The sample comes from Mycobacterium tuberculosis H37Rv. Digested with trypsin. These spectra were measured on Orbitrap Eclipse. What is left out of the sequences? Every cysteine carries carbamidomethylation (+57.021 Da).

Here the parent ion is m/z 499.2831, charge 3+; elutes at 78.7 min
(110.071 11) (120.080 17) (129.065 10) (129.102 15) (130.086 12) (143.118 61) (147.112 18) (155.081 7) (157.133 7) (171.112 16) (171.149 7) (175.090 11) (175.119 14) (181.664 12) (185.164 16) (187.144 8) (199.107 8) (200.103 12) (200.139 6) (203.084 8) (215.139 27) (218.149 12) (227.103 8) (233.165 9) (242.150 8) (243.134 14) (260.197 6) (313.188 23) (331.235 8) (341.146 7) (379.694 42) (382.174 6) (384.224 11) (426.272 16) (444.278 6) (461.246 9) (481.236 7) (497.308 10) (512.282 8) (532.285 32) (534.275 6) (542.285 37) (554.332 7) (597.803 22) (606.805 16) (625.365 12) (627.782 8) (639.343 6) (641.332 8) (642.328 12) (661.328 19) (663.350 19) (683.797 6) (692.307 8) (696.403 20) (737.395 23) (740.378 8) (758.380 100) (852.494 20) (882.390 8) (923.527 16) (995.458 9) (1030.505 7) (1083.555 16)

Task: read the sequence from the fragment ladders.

The uncharged mass of the precursor at m/z 499.2831 (3+) is 1494.827 Da.

y series, read from the C-terminus, starting from water plus a proton (19.018):
y1 175.119: +156.101 = R
y(n) 461.246: +286.127 = a stretch of undetermined residues
y(n) 532.285: +71.039 = A
y(n) 661.328: +129.043 = E
y(n) 758.380: +97.052 = P
Step from the last y ion to MH+: 737.45 = a stretch of undetermined residues

The b-ion series, read from the N-terminus, with a start of 1.007 (one proton):
b(n) 129.065: +128.058 = a gap that could be Q, or A + G
b(n) 200.103: +71.038 = A
b(n) 313.188: +113.085 = L/I
b(n) 426.272: +113.084 = L/I
b(n) 554.332: +128.060 = Q
b(n) 625.365: +71.033 = A

b 625.365 plus y 758.380 differs from the neutral mass plus two protons by 113.10 = L/I

Together the steps give <gap 128.058>ALLQALPEA<gap 286.127>R, with each open stretch written as its mass. Each L may be isoleucine.

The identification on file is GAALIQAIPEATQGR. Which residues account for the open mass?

- GA: calculated 128.059, observed 128.058
- TQG: calculated 286.128, observed 286.127
Total: 1494.815 Da calculated, 1494.827 Da from the precursor.

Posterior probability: 0.90
Fragment assignments:
y_1: 175.119
y_4: 461.246
y_5: 532.285
y_6: 661.328
y_7: 758.380
y_7²⁺: 379.694
b_2: 129.065
b_3: 200.103
b_4: 313.188
b_5: 426.272
b_6: 554.332
b_7: 625.365
y_7-H2O: 740.378